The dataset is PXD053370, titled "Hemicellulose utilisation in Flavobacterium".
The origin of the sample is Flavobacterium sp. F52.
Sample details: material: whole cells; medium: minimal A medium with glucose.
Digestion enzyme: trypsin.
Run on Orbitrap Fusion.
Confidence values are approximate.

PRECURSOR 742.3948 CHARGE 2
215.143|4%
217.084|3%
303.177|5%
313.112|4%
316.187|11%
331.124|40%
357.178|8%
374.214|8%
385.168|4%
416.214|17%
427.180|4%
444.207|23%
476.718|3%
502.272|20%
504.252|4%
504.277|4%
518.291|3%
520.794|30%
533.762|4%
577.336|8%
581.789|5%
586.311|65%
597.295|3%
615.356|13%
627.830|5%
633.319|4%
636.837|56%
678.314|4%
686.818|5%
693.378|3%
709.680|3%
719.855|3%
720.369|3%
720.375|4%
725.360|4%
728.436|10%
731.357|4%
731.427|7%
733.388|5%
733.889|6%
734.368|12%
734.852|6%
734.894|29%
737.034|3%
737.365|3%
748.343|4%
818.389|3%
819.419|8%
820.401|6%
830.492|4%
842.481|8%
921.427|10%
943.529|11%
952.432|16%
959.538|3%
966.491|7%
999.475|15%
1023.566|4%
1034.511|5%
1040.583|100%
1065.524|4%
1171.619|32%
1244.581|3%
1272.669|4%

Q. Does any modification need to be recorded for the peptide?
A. Negative.

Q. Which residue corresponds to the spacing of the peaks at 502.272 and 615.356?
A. The distance between the peaks is 113.084, which fits the residue mass of leucine or isoleucine (L/I), 113.084.

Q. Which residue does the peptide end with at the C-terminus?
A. Arginine, i.e. R.

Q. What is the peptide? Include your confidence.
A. SENLPTNLIQAQR
Confidence: very strong, 99%

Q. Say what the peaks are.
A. 217.084 is b2; 303.177 is y2; 313.112 is b3-18; 331.124 is b3; 357.178 is ENL internal; 374.214 is y3; 416.214 is a4; 427.180 is b4-17; 444.207 is b4; 502.272 is y4; 520.794 is y9^2; 577.336 is y10^2; 615.356 is y5; 728.436 is y6; 733.388 is prec-18^2; 733.889 is prec-17^2; 842.481 is y7; 943.529 is y8; 1040.583 is y9

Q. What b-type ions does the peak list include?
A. b2, b3 and b4.